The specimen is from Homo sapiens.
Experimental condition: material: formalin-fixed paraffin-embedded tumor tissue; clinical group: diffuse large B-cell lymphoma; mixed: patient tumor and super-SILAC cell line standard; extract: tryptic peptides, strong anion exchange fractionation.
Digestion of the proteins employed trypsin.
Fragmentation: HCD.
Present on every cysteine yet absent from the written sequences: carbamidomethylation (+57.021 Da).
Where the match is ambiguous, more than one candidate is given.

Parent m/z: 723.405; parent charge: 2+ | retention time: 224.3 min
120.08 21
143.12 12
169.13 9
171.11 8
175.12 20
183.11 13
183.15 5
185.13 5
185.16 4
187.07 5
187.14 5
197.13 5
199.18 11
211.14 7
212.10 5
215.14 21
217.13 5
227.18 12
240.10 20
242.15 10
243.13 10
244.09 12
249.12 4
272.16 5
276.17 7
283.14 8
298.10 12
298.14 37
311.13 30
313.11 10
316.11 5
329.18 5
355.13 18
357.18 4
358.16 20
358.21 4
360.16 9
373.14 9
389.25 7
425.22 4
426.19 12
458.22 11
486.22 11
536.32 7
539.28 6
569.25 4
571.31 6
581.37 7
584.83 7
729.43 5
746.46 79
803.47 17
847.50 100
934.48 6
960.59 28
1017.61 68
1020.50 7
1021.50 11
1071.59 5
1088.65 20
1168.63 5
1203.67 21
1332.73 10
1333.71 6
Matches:
1. [Acetyl]-LSDAGITPLFLTR (high, 99%)
Mods: acetylation on the N-terminus
Molecular formula: C66H108N16O20
Source protein: Collagen alpha-3(VI) chain (COL6A3, P12111)
Precursor neutral mass: 1444.795 Da
Fragment ions: {"y7": 847.50, "y6": 746.46, "y9": 1017.61, "y8": 960.59, "imm. F": 120.08, "a2": 215.14, "y11": 1203.67, "b3": 358.16, "y1": 175.12, "y10": 1088.65, "int DAG": 244.09, "int GI-CO": 143.12, "a5": 458.22, "b5": 486.22, "int AGI": 242.15, "b2": 243.13, "int GI": 171.11, "y4": 536.32, "int PL": 211.14, "y3": 389.25, "y2": 276.17, "y6-NH3": 729.43, "int PL-CO": 183.15, "int DA": 187.07, "int DAGI": 357.18, "int PLF": 358.21}